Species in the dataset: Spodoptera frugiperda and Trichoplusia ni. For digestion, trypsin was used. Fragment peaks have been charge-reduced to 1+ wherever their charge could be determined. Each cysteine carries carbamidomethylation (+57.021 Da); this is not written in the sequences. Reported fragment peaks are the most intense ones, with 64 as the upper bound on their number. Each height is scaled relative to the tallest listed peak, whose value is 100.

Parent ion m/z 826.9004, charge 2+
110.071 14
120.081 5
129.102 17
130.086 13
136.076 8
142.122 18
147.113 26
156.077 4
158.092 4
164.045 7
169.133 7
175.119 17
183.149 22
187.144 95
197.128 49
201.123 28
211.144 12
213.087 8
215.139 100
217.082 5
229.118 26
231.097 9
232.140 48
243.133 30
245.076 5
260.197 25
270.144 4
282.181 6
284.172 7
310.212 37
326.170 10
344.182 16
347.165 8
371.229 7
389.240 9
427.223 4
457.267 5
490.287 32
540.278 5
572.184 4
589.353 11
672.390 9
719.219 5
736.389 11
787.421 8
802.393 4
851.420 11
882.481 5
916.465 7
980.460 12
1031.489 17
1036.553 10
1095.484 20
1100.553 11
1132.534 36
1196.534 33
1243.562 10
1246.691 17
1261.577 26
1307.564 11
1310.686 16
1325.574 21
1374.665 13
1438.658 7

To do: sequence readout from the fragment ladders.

For the precursor at m/z 826.9004 in charge state 2+, the neutral mass is 1651.786 Da.

From the C-terminus, the y series, with water plus one proton (19.018) as its origin:
y1 147.113: +128.095 = K
y2 260.197: +113.084 = L/I
y3 389.240: +129.043 = E
y4 490.287: +101.047 = T
y5 589.353: +99.066 = V
y6 736.389: +147.036 = M(+15.99)
y7 851.420: +115.031 = D
y8 980.460: +129.040 = E
y9 1095.484: +115.024 = D
y10 1196.534: +101.050 = T
y11 1325.574: +129.040 = E
y12 1438.658: +113.084 = L/I
From the final y ion to the whole peptide (MH+): 214.14 = a mass that would fit L/I + T

Here is the b series, read from the N-terminus and starting from a proton (1.007):
b2 215.139: +214.132 = a mass that would fit L/I + T
b4 457.267: +242.128 = a mass that would fit E + L/I, or K + N

Partial sequence: [214.132 Da]LETDEDM[+15.9949]VTELK. L stands for leucine or isoleucine, which have the same mass.

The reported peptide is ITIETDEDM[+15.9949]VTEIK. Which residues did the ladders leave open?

214.132 = IT (calculated 214.132)
Whole peptide: calculated 1651.786 Da, measured 1651.786.

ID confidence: 99%
Explained peaks: 129.102 y1-H2O; 130.086 y1-NH3; 147.113 y1; 187.144 a2; 197.128 b2-H2O; 201.123 VT internal; 213.087 ET-H2O internal; 215.139 b2; 217.082 TD internal; 231.097 ET internal; 243.133 IE internal; 245.076 DE internal; 260.197 y2; 310.212 b3-H2O; 326.170 TIE-H2O internal; 344.182 TIE internal; 371.229 y3-H2O; 389.240 y3; 457.267 b4; 490.287 y4; 589.353 y5; 672.390 y6-CH4SO; 736.389 y6; 787.421 y7-CH4SO; 851.420 y7; 916.465 y8-CH4SO; 980.460 y8; 1031.489 y9-CH4SO; 1095.484 y9; 1132.534 y10-CH4SO; 1196.534 y10; 1261.577 y11-CH4SO; 1307.564 y11-H2O; 1325.574 y11; 1374.665 y12-CH4SO; 1438.658 y12